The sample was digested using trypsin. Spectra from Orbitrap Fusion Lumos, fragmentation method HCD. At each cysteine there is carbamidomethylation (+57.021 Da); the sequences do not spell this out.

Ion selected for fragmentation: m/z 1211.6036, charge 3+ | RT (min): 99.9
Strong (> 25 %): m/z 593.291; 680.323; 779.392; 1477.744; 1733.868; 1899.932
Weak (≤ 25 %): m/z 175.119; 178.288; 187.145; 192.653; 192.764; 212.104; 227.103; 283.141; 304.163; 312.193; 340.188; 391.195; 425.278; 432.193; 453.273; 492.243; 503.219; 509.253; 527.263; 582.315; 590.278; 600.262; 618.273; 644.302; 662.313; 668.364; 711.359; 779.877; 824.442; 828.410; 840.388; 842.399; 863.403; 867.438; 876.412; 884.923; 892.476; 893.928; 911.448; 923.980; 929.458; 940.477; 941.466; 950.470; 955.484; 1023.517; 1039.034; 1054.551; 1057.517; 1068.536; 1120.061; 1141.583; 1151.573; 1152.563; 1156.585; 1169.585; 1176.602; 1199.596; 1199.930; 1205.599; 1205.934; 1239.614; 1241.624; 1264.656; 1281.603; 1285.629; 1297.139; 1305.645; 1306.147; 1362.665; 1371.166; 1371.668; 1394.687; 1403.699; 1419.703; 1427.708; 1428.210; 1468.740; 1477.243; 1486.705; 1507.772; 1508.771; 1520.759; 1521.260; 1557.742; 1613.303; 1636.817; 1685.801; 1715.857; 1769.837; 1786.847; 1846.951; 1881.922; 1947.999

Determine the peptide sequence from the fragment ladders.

At charge 3+, a precursor m/z of 1211.6036 gives a neutral mass of 3631.789 Da.

Start at 19.018 (water plus a proton) and follow the y series from the C-terminus:
y1 175.119: +156.101 = R
y2 304.163: +129.044 = E
y3 391.195: +87.032 = S
y4 492.243: +101.048 = T
y5 593.291: +101.048 = T
y6 680.323: +87.032 = S
y7 779.392: +99.069 = V
y8 892.476: +113.084 = L/I
y9 1023.517: +131.041 = M
y10 1152.563: +129.046 = E
y11 1281.603: +129.040 = E
y12 1394.687: +113.084 = L/I
y13 1507.772: +113.085 = L/I
y14 1636.817: +129.045 = E
y15 1733.868: +97.051 = P
y16 1846.951: +113.083 = L/I
y17 1947.999: +101.048 = T
Subtracting the last y ion from MH+: 1684.80 = residues left unassigned

b series, read from the N-terminus, beginning at a proton (1.007):
b(n) 432.193: +431.186 = residues left unassigned
b(n) 618.273: +186.080 = W
b(n) 828.410: +210.137 = maybe L/I + P; order not shown
b(n) 929.458: +101.048 = T
b(n) 1057.517: +128.059 = maybe Q, or A + G; order not shown
b(n) 1156.585: +99.068 = V
b(n) 1285.629: +129.044 = E
b(n) 1486.705: +201.076 = maybe N + S; order not shown
b(n) 1557.742: +71.037 = A
b(n) 1685.801: +128.059 = Q
b(n) 1786.847: +101.046 = T
b(n) 1899.932: +113.085 = L/I

That gives [gap 431.186]W[gap 210.137]T[gap 128.059]VE[gap 201.076]AQTLPELLEEMLVSTTSER; these steps do not settle the rest. Mass does not tell L from I, so L stands for either.

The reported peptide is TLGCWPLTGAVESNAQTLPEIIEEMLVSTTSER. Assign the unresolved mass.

Gap 431.186 -> TLGC(cam) (431.184)
Gap 210.137 -> PL (210.137)
Gap 128.059 -> GA (128.059)
Gap 201.076 -> SN (201.075)
Its calculated mass is 3631.775 Da, and the precursor gives 3631.789.

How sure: 0.99
Fragment matches: 175.12 = y1 | 304.16 = y2 | 391.20 = y3 | 492.24 = y4 | 593.29 = y5 | 680.32 = y6 | 779.39 = y7 | 892.48 = y8 | 1023.52 = y9 | 1152.56 = y10 | 1281.60 = y11 | 1394.69 = y12 | 1507.77 = y13 | 1636.82 = y14 | 1733.87 = y15 | 867.44 = y15^2+ | 1846.95 = y16 | 923.98 = y16^2+ | 1948.00 = y17 | 432.19 = b4 | 618.27 = b5 | 828.41 = b7 | 929.46 = b8 | 1057.52 = b10 | 1156.59 = b11 | 1285.63 = b12 | 1486.71 = b14 | 1557.74 = b15 | 1685.80 = b16 | 1786.85 = b17 | 1899.93 = b18 | 662.31 = y6-H2O | 1715.86 = y15-H2O | 600.26 = b5-H2O | 911.45 = b8-H2O | 1769.84 = b17-NH3 | 1881.92 = b18-H2O | 187.15 = a2 | 590.28 = a5 | 1205.60 = parent-H2O^3+ | 1205.93 = parent-NH3^3+ | 227.10 = internal PE | 312.19 = internal PLT | 340.19 = internal LPE | 453.27 = internal LPEI | 503.22 = internal IEEM | 582.32 = internal PEIIE | 711.36 = internal PEIIEE | 1508.77 = y13 isotope